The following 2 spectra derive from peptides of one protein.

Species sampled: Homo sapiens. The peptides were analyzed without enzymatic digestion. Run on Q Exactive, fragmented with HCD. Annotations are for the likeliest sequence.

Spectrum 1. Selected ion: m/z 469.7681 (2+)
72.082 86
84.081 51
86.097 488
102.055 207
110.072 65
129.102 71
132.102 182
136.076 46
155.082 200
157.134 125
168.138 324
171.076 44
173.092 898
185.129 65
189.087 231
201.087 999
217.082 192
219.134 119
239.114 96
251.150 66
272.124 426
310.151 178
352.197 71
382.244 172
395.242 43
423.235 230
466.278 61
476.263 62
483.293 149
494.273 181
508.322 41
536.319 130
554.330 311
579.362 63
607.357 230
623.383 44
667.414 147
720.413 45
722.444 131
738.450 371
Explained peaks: 132.102 [y1 +L] | 382.244 [y3 +HI] | 483.293 [y4 +T] | 554.330 [y5 +A] | 667.414 [y6 +L] | 738.450 [y7 +A] | 201.087 [b2 +AE] | 272.124 [b3 +A] | 536.319 [y5-H2O] | 173.092 [a2] | 157.134 [AL-CO internal] | 185.129 [AL internal] | 239.114 [TH internal] | 251.150 [HI internal] | 310.151 [ATH internal] | 352.197 [THI internal] | 423.235 [LATH internal] | 86.097 [imm L/I] | 102.055 [imm E] | 110.072 [imm H]
Best candidate: AEALATHIL, probability 99%

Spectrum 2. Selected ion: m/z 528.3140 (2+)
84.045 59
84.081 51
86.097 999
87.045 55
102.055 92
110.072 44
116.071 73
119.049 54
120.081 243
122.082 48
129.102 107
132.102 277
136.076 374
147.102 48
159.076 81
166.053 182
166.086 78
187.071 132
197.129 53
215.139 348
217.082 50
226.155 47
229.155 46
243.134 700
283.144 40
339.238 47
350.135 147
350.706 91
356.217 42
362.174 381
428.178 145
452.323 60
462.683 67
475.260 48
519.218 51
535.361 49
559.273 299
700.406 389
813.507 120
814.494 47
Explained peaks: 166.053 [y1 +M[Oxidation]] | 362.174 [y3 +PV] | 475.260 [y4 +I] | 700.406 [y6 +PK] | 350.706 [y6^2+] | 243.134 [b2 +LE] | 356.217 [b3 +L] | 215.139 [a2] | 197.129 [PV internal] | 226.155 [PK internal] | 339.238 [LPK internal] | 452.323 [LPKI internal] | 535.361 [PKIPV internal] | 84.045 [imm E-H2O] | 84.081 [imm K-NH3] | 86.097 [imm L/I] | 102.055 [imm E]
Best candidate: LELPKIPVM[Oxidation], probability 99%

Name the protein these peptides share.
A-kinase anchor protein 11 (AKAP11, Q9UKA4).